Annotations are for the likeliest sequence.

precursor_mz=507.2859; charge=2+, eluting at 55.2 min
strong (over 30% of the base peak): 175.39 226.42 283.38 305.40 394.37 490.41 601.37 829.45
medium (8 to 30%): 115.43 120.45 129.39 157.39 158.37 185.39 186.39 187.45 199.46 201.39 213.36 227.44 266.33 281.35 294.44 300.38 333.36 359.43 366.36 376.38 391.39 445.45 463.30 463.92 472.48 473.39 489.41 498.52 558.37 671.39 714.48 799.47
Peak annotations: 175.39 is y1 | 359.43 is y3 | 472.48 is y4 | 601.37 is y5 | 714.48 is y6 | 829.45 is y7 | 463.92 is y8 2+ | 185.39 is b2 | 300.38 is b3 | 157.39 is a2 or y1-H2O | 498.52 is prec-H2O 2+ | 473.39 is y4 13C
Best candidate: SPDIEIIAR
Confidence in the match: 99%
PTMs: none; Formula: C44H76N12O15; Precursor error: +1.9 ppm; Cleavages seen: 7 of 8; Order taken from the database: I7-A8

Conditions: The sample analysed here came from Salmonella phage SPN3US. Sample conditions: material: cells; medium: M9CA medium with glucose. Peptides were generated by digestion with trypsin. Instrument: Orbitrap Fusion Lumos. The fragment scans are low resolution (about ±0.5 m/z).